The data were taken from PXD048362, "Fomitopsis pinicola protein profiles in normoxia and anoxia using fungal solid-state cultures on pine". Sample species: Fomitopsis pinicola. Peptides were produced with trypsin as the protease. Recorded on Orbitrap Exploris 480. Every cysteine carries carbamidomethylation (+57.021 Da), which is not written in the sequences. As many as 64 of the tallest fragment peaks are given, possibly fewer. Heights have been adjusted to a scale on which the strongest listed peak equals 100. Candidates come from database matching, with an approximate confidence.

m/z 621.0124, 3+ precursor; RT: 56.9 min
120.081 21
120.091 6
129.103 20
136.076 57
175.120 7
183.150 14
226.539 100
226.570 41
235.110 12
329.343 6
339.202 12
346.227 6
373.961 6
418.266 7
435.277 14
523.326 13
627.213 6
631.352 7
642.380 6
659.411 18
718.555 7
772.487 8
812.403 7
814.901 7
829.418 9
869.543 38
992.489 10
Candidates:
- KHSEFISYPIQLAVTK | 90%
Theoretical neutral mass: 1860.0145 Da; Precursor error: +0.4 ppm; Bonds covered: 5 of 15
Ions assigned:
136.076	Y immonium
869.543	y8
120.081	F immonium
129.103	y1-H2O
659.411	y6
435.277	y8^2
523.326	int. PIQLA
339.202	int. PIQ
992.489	b8
829.418	b7
772.487	y7
812.403	b7-NH3
418.266	y4
642.380	y6-NH3